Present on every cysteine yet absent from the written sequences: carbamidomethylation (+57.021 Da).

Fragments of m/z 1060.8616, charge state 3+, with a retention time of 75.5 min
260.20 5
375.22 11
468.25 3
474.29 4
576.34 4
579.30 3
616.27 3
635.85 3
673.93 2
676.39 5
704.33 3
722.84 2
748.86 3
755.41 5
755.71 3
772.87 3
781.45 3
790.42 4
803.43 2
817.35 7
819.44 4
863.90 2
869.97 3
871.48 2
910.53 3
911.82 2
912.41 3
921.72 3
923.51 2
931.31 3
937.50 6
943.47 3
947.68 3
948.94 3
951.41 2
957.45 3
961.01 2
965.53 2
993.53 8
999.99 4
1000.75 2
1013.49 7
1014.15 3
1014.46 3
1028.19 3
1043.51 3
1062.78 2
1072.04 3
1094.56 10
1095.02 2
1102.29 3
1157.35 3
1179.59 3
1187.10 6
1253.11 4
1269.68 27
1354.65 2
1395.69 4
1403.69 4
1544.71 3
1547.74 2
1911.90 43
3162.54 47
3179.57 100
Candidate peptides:
1) VSTHVIENIYLPAAQTM[Oxidation]NSGTFNTTVDIK (90%)
Mods: oxidation on M17; Chemical formula: C139H222N36O47S; Monoisotopic mass: 3179.5809 Da; Matched intensity: 34%; Bond coverage: 12 of 28; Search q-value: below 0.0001; Protein: Dynamin-like GTPase OPA1, mitochondrial (OPA1, A0A3Q1LJL3); Observed mass: 3179.563 Da; Order not shown by the fragments: V1-I9, Y10-L11, P12-Q15, T16-N18, I28-K29
Peak assignments: 260.20 is y2, 375.22 is y3, 474.29 is y4, 616.27 is internal PAAQTM[Oxidation], 676.39 is y6, 772.87 is y14(2+), 790.42 is y7, 863.90 is y16-NH3(2+), 937.50 is y8, 993.53 is b9, 999.99 is b18(2+), 1043.51 is b19(2+), 1072.04 is b20(2+), 1187.10 is b22-H2O(2+), 1253.11 is b23(2+), 1269.68 is b11, 1403.69 is b26(2+), 1544.71 is y14, 1911.90 is y18

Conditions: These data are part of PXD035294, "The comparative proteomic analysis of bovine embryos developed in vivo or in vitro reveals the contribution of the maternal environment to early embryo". Taxon: Bos taurus. Sample conditions: material: pool of 4 embryos; time: 8-12 cell stage. Proteins were subjected to digestion with trypsin. Source instrument: timsTOF.